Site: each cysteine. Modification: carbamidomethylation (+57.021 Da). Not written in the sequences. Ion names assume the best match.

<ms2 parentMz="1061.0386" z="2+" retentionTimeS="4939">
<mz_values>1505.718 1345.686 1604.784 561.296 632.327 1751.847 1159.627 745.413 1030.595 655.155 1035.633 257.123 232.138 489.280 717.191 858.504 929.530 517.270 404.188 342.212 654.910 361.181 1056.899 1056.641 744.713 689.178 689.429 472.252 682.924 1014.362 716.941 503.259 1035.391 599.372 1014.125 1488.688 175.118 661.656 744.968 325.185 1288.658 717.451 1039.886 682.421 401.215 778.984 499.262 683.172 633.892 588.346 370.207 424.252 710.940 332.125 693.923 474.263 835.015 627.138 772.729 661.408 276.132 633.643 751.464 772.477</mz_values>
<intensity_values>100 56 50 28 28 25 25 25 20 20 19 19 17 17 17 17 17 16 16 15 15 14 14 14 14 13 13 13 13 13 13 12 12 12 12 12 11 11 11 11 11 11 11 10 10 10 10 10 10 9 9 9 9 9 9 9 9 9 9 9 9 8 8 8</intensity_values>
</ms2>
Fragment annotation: y1+ +R (175.118), y2+ +G (232.138), y3+ +E (361.181), y4+ +I (474.263), y5+ +S (561.296), y6+ +A (632.327), y7+ +L (745.413), y8+ +L (858.504), y9+ +A (929.530), y10+ +T (1030.595), y11+ +E (1159.627), y12+ +E (1288.658), y13+ +G (1345.686), y14+ +C (1505.718), y15+ +V (1604.784), y16+ +F (1751.847), b5+ (370.207), b6+ +F (517.270), y14-NH3+ (1488.688), b6-H2O+ (499.262), a5+ (342.212), a6+ (489.280), int GAGA (257.123), int GAF (276.132)
Best hit: LGAGAFVCGEETALLASIEGR [secure, 99%]
Mods: only the fixed ones
Formula: C91H149N25O31S
Calculated mass: 2120.0572 Da
Intensity explained: 55%
Bond coverage: 16 of 20
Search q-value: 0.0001
Residues the ladder does not order: L1-A5

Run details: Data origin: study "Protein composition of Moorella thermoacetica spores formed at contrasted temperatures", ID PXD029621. The origin of the sample is Moorella thermoacetica ATCC 39073. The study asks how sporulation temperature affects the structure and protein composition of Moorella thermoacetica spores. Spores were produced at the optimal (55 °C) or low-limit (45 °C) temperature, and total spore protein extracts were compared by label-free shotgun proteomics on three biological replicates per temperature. Experimental condition: strain: ATCC 39073; material: spores; treatment: sporulation at 55 °C; medium: meat liver agar; extract: total spore protein extract. The digest was prepared with trypsin. Spectra were acquired by HCD fragmentation; the instrument was Exactive Plus.